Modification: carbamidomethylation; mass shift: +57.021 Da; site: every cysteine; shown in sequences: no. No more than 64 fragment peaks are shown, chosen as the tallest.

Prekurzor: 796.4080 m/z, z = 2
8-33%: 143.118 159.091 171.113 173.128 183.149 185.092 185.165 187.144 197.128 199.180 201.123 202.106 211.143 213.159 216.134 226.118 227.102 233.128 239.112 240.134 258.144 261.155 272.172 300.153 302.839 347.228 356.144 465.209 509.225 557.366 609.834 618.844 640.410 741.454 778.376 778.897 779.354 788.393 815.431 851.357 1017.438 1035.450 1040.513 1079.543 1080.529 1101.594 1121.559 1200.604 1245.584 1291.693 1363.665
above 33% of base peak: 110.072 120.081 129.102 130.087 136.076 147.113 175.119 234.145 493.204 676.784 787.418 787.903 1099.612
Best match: [Delta:H(2)C(2)]-EAEHPFNPSPLLSK
Posterior probability: 80%
Neutral mass: 1590.801 Da
Ions assigned:
1099.61: y_10
110.07: imm. H
129.10: y_1-H2O
493.20: b_4
147.11: y_1
120.08: imm. F
234.15: y_2
787.90: p-NH3^2
130.09: y_1-NH3
465.21: a_4
1035.45: b_9
557.37: y_5
509.23: b_9-H2O^2
347.23: y_3
741.45: y_7
851.36: b_7
618.84: y_11^2
1245.58: b_11
1017.44: b_9-H2O
227.10: b_2
201.12: internal LS
356.14: b_3
609.83: y_11-H2O^2
173.13: internal LS-CO
211.14: internal PL
183.15: internal PL-CO
216.13: y_2-H2O
185.09: internal PS

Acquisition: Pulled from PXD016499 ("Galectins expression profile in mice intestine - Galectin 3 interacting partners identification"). The sample under study is from Mus musculus. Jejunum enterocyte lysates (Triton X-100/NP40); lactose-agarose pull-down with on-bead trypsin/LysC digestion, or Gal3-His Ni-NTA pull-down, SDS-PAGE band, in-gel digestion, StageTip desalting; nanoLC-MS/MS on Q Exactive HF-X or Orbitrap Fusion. Sample details: strain: C57BL/6; material: jejunum enterocytes. The sample was digested using trypsin. Spectra were acquired by HCD fragmentation.